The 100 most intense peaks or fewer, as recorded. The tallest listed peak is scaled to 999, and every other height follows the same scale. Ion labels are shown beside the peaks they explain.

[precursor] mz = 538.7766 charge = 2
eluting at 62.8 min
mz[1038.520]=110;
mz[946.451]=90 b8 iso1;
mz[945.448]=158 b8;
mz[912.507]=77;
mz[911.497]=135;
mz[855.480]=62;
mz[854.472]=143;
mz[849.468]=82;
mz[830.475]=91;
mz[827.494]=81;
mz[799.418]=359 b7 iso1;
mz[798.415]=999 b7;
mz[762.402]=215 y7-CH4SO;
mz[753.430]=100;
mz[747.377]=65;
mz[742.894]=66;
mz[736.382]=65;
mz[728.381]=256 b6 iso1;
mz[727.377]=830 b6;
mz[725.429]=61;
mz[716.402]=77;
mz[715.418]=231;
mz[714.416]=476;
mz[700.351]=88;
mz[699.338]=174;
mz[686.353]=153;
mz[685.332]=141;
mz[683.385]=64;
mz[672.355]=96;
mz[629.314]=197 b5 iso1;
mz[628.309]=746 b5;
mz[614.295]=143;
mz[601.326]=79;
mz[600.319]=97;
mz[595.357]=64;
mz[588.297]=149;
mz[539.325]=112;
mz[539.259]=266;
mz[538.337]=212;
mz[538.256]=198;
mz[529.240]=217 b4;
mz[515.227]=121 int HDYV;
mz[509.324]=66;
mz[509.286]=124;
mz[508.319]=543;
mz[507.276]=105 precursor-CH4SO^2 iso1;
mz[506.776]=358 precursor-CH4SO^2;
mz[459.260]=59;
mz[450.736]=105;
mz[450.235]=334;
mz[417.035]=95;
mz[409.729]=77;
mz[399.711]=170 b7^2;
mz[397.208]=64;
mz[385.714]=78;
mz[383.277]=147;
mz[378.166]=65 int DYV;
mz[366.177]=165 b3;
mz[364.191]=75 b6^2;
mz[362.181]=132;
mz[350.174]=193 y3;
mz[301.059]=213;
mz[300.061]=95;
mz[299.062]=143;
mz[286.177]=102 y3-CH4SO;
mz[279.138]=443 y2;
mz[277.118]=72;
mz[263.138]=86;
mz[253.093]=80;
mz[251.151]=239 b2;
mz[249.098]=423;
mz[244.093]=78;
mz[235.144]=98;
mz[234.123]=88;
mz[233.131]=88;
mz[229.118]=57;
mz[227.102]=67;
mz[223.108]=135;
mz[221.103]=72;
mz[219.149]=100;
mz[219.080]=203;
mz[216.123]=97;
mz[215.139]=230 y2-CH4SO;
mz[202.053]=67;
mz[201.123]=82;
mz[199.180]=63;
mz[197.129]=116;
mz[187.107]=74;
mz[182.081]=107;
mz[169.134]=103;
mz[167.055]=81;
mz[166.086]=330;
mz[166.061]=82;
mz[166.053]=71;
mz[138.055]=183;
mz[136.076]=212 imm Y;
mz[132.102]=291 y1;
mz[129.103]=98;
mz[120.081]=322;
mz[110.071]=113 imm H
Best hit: IHDYVVAM[+15.9949]L (confidence 0.99)
Modifications: oxidation on M8; Molecular formula: C49H77N11O14S; Mass error: +1.3 ppm; Intensity explained: 42%; Bonds covered: 7 of 8; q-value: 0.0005; Source protein: Sedoheptulokinase (SHPK, Q9UHJ6); Position in protein: 178-186; Organism: Homo sapiens; Order not shown by the fragments: I1-H2
Probably mixed in: RLLPDGTTGF [z=2] - 166.086 = y1 | 223.108 = y2 | 383.277 = b3 | 595.357 = b5 | 753.430 = b7 | 854.472 = b8 | 911.497 = b9

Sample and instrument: Sample: Homo sapiens. There was no protease digestion in this experiment. Instrument: Orbitrap Fusion Lumos, HCD.